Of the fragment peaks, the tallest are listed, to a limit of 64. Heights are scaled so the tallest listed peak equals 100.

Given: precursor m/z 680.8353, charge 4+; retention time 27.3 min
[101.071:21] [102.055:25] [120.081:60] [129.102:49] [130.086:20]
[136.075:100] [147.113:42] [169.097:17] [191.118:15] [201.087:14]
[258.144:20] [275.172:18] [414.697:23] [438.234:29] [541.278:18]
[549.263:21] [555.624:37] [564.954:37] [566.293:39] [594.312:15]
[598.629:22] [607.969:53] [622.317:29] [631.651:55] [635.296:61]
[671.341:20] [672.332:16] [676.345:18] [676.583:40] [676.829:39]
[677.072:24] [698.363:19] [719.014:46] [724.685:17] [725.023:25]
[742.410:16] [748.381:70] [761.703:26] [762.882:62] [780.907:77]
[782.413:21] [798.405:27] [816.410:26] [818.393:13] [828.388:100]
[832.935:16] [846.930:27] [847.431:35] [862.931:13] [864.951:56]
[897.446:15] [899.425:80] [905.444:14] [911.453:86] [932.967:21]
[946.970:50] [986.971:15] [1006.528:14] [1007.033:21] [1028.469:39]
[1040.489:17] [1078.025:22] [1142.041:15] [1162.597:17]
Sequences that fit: {"FRMAELYEARKEPAEAFDQYQK": "high"}
Theoretical neutral mass: 2719.3064 Da; Error: +2.1 ppm; Matched intensity: 72%; From protein: Tetratricopeptide TPR_2 repeat protein (Amuc_0610, B2UPH0)
Fragment ions: 136.08 immonium Y, 828.39 y6, 911.45 b7, 899.43 y7, 748.38 b6, 762.88 b12 2+, 635.30 b5, 120.08 immonium F, 631.65 b16 3+, 607.97 b15 3+, 946.97 b16 2+, 129.10 y1-H2O, 719.01 b18 3+, 147.11 y1, 676.58 prec-NH3 4+, 1028.47 y8, 676.83 prec-NH3 4+ 13C, 566.29 y4, 564.95 b14 3+, 847.43 b14 2+ 13C, 438.23 y3, 846.93 b14 2+, 761.70 b19 3+, 102.06 immonium E, 414.70 y6 2+, 1078.03 b18 2+, 101.07 immonium Q, 549.26 y4-NH3, 258.14 y2-NH3, 130.09 y1-NH3, 698.36 b11 2+, 275.17 y2, 541.28 b13 3+, 169.10 PA internal, 1040.49 b8, 1142.04 b19 2+, 986.97 y16 2+, 201.09 AE internal, 905.44 y15 2+

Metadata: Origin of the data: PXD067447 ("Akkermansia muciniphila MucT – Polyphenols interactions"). The sample originates from Akkermansia muciniphila ATCC BAA-835. Recorded for this sample: strain: MucT (ATCC BAA-835); material: cells; medium: basal medium; treatment: vehicle control; time: 21 h. Proteolysis: trypsin. Spectra from Orbitrap Exploris 480, fragmentation method HCD.